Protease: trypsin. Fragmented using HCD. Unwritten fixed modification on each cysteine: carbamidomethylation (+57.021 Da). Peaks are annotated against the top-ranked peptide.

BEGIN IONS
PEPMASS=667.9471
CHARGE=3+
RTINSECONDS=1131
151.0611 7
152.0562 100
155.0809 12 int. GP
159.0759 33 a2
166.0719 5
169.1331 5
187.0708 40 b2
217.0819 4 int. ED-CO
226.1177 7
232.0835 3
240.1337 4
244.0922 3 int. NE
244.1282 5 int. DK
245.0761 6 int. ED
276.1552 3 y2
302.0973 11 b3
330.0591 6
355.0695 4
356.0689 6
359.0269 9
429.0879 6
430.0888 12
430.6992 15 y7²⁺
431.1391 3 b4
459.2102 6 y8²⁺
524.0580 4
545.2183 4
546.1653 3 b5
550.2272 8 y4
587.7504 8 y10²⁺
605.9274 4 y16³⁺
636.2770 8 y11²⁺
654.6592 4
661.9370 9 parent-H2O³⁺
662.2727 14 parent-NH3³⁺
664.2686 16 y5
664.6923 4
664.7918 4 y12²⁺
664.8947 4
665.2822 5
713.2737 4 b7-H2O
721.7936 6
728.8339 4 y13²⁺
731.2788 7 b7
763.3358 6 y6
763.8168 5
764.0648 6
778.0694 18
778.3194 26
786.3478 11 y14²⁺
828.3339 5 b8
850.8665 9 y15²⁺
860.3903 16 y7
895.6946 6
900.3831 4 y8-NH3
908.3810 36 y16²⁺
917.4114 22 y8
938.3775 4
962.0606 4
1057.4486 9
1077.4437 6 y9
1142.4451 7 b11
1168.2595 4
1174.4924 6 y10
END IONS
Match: GEDEDKGPPCGPVNCNEK
Reliability: confident, 99%
Chemical formula: C79H124N24O33S2
Calculated mass: 2000.8204 Da
Matched intensity: 56%
Bonds covered: 14 of 17
Order not fixed by the main ion series: G1-E2, C15-N16, E17-K18